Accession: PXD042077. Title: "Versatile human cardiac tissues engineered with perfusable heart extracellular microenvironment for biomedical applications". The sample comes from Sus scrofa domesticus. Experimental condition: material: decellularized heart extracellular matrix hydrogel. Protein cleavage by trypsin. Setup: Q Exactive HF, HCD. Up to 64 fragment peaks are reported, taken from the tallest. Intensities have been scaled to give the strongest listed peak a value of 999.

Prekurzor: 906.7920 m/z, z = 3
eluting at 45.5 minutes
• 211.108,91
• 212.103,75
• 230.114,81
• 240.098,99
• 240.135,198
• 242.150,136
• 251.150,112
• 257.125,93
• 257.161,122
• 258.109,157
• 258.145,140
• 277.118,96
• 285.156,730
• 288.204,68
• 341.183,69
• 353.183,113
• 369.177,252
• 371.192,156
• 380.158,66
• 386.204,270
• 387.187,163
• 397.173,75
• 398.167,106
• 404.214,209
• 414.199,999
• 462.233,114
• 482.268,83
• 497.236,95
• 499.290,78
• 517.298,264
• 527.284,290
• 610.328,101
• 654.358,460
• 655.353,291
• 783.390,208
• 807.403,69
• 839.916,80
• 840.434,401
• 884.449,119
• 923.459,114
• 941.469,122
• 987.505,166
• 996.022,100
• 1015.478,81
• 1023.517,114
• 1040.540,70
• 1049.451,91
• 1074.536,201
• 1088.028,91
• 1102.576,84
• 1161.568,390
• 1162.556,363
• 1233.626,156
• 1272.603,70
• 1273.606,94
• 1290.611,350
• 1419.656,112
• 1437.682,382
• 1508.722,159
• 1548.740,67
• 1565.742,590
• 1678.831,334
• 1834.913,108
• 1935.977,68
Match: [Carbamidomethyl]-VQELQQTGVLGAFESSFWHIQEK [moderate]
Neutral mass: 2717.354 Da
Fragment annotation: 404.214 y3, 517.298 y4, 654.358 y5, 840.434 y6, 987.505 y7, 1074.536 y8, 1161.568 y9, 1290.611 y10, 1437.682 y11, 1508.722 y12, 1565.742 y13, 1678.831 y14, 839.916 y14++, 1834.913 y16, 1935.977 y17, 285.156 b2, 414.199 b3, 527.284 b4, 884.449 b7, 941.469 b8, 1040.540 b9, 258.145 y2-H2O, 387.187 y3-NH3, 499.290 y4-H2O, 1272.603 y10-H2O, 1088.028 y19-NH3++, 397.173 b3-NH3, 923.459 b8-H2O, 1023.517 b9-NH3, 257.161 a2, 386.204 a3, 212.103 internal QT-H2O, 230.114 internal QT, 240.098 internal QE-H2O, 242.150 internal LQ, 251.150 internal HI, 257.125 internal QQ, 258.109 internal QE, 277.118 internal FE, 353.183 internal QEL-H2O, 371.192 internal QEL, 1273.606 y10-H2O iso1